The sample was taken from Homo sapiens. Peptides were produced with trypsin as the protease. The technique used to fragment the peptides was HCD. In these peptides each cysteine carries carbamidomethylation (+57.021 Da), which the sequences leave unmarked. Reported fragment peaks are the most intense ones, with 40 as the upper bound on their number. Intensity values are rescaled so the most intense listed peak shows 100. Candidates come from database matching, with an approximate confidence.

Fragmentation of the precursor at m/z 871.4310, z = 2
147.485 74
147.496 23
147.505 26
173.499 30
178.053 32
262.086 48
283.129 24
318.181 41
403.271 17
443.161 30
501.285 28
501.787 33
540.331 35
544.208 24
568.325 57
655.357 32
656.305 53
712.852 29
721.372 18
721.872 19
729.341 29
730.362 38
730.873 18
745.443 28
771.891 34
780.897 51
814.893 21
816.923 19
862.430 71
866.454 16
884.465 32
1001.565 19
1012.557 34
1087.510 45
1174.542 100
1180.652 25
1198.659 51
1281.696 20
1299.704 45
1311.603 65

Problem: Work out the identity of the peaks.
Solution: 262.086 -> int TC, 283.129 -> y2+, 318.181 -> b3+, 443.161 -> y3+, 540.331 -> a5+, 544.208 -> y4+, 568.325 -> b5+, 655.357 -> b6+, 656.305 -> y12++, 712.852 -> y13++, 721.372 -> b14-H2O++, 721.872 -> b14-H2O++ isotope, 771.891 -> b15-H2O++, 780.897 -> b15++, 814.893 -> y15++, 862.430 -> prec-H2O++, 866.454 -> b9-H2O+, 884.465 -> b9+, 1012.557 -> b10+, 1087.510 -> y10+, 1174.542 -> y11+, 1180.652 -> b12-H2O+, 1198.659 -> b12+, 1281.696 -> b13-H2O+, 1299.704 -> b13+, 1311.603 -> y12+

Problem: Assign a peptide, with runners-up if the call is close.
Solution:
  LGFLHSGTAKSVTCTY (prob. 99%)

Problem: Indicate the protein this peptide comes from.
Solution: Cellular tumor antigen p53 (TP53, P04637), residues 111 to 126.

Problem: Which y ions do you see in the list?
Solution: y2, y3, y4, y10, y11, y12, y13 and y15.